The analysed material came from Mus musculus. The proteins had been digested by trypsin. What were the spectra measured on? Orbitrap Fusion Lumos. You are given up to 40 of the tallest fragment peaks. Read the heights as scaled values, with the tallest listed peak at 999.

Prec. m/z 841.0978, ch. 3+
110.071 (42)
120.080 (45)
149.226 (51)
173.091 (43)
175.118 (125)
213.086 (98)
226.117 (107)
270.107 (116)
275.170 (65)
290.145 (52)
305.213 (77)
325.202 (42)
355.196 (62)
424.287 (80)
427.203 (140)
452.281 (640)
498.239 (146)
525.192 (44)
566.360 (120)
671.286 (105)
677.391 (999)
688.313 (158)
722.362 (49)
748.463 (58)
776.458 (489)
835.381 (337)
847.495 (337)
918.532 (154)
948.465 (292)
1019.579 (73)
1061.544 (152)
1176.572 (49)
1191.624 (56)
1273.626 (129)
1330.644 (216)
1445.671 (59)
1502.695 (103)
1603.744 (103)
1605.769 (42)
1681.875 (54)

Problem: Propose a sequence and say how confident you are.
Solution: [TMTpro]-FPQVAATGDGPDIIFW[Trp->Kynurenin]AHDR
Estimated confidence: 0.90

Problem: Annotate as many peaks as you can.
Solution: immonium H at 110.071, immonium F at 120.080, int. AT at 173.091, y1 at 175.118, int. PD at 213.086, int. PQ at 226.117, int. DGP at 270.107, y2 at 290.145, intact tag at 305.213, a1 at 424.287, y3 at 427.203, b1 at 452.281, y4 at 498.239, y5-NH3 at 671.286, b3 at 677.391, y5 at 688.313, a4 at 748.463, b4 at 776.458, y6 at 835.381, b5 at 847.495, b6 at 918.532, y7 at 948.465, b7 at 1019.579, y8 at 1061.544, y9 at 1176.572, b9 at 1191.624, y10 at 1273.626, y11 at 1330.644, y12 at 1445.671, y13 at 1502.695, y14 at 1603.744

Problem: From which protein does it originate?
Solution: Maltose/maltodextrin-binding periplasmic protein (malE, P0AEX9, Escherichia coli), residues 73 to 92.

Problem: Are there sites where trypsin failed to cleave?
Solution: No missed sites.